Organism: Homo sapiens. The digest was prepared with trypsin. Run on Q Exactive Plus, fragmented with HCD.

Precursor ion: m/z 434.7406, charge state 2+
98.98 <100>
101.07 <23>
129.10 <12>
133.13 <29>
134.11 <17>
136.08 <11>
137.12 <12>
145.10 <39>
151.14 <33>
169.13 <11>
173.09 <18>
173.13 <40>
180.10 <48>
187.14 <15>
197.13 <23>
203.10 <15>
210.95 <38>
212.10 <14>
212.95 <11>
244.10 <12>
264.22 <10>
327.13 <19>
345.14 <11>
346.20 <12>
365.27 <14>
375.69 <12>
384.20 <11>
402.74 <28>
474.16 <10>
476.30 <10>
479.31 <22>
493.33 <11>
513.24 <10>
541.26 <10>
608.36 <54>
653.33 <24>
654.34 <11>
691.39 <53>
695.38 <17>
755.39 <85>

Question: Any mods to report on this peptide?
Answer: Yes, list oxidation on M2 and a SILAC label on K7.

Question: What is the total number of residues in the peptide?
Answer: 7 residues long.

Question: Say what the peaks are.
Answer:
151.14 y1+ +K[+4.0251]
264.22 y2+ +L
365.27 y3+ +T
493.33 y4+ +Q
608.36 y5+ +D
755.39 y6+ +M[+15.9949]
133.13 y1-H2O+
134.11 y1-NH3+
476.30 y4-NH3+
691.39 y6-CH4SO+
197.13 b2-CH4SO+
541.26 b5-CH4SO+
654.34 b6-CH4SO+
402.74 prec-CH4SO++
345.14 int DQT
101.07 imm. Q

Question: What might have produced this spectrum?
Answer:
1. IM[+15.9949]DQTLK[+4.0251], 99%

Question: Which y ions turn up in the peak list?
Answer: y1, y2, y3, y4, y5 and y6.

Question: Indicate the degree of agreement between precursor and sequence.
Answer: Computed m/z 434.7410, giving -0.8 ppm error.

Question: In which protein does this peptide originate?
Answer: Isoform 3 of Tropomyosin alpha-1 chain (TPM1, P09493-3), residues 199 to 205 (other genes whose proteins hold it: 1).